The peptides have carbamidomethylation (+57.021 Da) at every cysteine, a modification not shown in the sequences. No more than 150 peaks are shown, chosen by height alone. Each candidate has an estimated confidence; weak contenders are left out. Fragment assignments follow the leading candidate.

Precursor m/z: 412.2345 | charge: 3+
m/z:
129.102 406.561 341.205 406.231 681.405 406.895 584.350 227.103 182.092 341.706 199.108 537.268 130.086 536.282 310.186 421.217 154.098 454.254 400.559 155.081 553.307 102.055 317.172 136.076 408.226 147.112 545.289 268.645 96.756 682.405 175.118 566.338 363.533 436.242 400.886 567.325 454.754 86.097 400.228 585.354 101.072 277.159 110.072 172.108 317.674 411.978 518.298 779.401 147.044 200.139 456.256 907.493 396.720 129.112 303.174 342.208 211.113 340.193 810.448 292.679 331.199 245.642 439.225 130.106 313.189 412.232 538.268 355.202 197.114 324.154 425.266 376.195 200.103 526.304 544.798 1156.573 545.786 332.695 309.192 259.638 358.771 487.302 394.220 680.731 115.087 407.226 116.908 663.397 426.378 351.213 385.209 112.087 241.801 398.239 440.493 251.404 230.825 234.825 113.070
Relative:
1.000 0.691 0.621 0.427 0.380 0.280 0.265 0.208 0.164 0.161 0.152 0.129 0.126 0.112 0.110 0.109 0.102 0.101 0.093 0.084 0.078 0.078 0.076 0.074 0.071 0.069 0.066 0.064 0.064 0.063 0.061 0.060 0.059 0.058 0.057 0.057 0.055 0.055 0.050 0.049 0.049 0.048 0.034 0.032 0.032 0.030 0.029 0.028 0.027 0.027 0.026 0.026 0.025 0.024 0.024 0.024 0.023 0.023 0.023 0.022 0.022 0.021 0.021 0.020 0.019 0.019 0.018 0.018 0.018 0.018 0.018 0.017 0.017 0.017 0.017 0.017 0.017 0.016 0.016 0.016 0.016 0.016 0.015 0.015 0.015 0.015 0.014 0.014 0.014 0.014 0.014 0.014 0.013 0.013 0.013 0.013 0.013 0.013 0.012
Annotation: 147.112 [y1+ +K], 331.199 [y3+ +PS], 487.302 [y4+ +R], 584.350 [y5+ +P], 292.679 [y5++], 681.405 [y6+ +P], 341.205 [y6++], 810.448 [y7+ +E], 907.493 [y8+ +P], 454.254 [y8++], 303.174 [y8+++], 518.298 [y9++ +K], 200.103 [b2+ +QA], 544.798 [b10++], 129.102 [y1-H2O+], 130.086 [y1-NH3+], 313.189 [y3-H2O+], 566.338 [y5-H2O+], 567.325 [y5-NH3+], 663.397 [y6-H2O+], 332.695 [y6-NH3++], 396.720 [y7-H2O++], 182.092 [b2-H2O+], 310.186 [b3-H2O+], 408.226 [b4-NH3+], 536.282 [b5-H2O+], 537.268 [b5-NH3+], 268.645 [b5-H2O++], 317.172 [b6-H2O++], 101.072 [a1+], 172.108 [a2+], 406.231 [p-H2O+++], 406.561 [p-NH3+++], 412.232 [p+++], 199.108 [int. PE-CO], 200.139 [int. AK], 227.103 [int. PE], 324.154 [int. PEP], 351.213 [int. PPR], 102.055 [imm(E)], 112.087 [imm(R-NH3)], 129.112 [imm(R)], 130.106 [y1-H2O+ iso1], 317.674 [b6-H2O++ iso1], 341.706 [y6++ iso1], 342.208 [y6++ iso2], 406.895 [p-NH3+++ iso1], 407.226 [p-NH3+++ iso2], 454.754 [y8++ iso1], 538.268 [b5-NH3+ iso1], 585.354 [y5+ iso1], 682.405 [y6+ iso1]
Likeliest peptide: QAKPEPPRPSK (secure)
PTMs: none
Elemental formula: C54H91N17O16
Calculated monoisotopic mass: 1233.6830 Da
Explained intensity: 79%
Backbone bonds with an ion: 8 of 10
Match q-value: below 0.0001
Protein match: Plectin/eS10 N-terminal domain-containing protein (TRIADDRAFT_36386, B3S5Q3)
Precursor neutral mass: 1233.682 Da
Order taken from the database: Q1-A2, P9-S10

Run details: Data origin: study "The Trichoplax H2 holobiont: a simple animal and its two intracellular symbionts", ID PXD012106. The sample under study is from Trichoplax sp. H2. The sample was digested using trypsin. Acquired on Q Exactive with HCD.